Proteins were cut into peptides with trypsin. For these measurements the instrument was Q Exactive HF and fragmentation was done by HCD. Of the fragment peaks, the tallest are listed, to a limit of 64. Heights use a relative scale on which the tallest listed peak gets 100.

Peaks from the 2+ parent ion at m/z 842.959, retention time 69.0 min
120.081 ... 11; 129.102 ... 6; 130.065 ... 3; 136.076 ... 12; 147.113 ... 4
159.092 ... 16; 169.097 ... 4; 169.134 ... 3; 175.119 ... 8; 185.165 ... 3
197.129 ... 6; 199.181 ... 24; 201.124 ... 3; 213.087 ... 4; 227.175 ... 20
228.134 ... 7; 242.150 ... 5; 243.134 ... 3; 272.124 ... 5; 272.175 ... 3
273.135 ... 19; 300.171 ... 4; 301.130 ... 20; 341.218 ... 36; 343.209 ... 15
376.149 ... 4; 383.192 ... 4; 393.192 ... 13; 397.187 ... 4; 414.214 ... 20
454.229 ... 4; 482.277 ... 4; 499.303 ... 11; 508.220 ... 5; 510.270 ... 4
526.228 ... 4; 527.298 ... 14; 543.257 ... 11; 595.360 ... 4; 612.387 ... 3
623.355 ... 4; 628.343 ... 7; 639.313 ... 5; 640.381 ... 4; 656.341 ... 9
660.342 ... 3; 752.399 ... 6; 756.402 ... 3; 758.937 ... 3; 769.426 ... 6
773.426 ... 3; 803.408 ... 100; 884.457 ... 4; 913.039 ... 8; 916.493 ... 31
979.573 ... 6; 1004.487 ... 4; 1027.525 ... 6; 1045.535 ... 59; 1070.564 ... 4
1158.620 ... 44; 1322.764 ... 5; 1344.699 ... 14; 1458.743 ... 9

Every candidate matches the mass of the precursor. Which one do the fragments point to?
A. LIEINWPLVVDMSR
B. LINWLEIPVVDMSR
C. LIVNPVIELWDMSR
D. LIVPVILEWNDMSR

Selected: B, LINWLEIPVVDMSR.

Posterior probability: 99%
Explained peaks: imm(W) 159.092; internal PV-CO 169.134; y1+ 175.119; internal PV 197.129; a2+ 199.181; b2+ 227.175; internal IN 228.134; internal LE 243.134; internal WL-CO 272.175; internal NW-CO 273.135; internal WL 300.171; internal NW 301.130; b3+ 341.218; y3+ 393.192; internal INW 414.214; a4+ 499.303; y4+ 508.220; b4-NH3+ 510.270; b4+ 527.298; internal NWLE 543.257; a5+ 612.387; b5-NH3+ 623.355; b5+ 640.381; b6-NH3+ 752.399; b6+ 769.426; y7+ 803.408; y8+ 916.493; y9-H2O+ 1027.525; y9+ 1045.535; y10+ 1158.620; y11+ 1344.699; y12+ 1458.743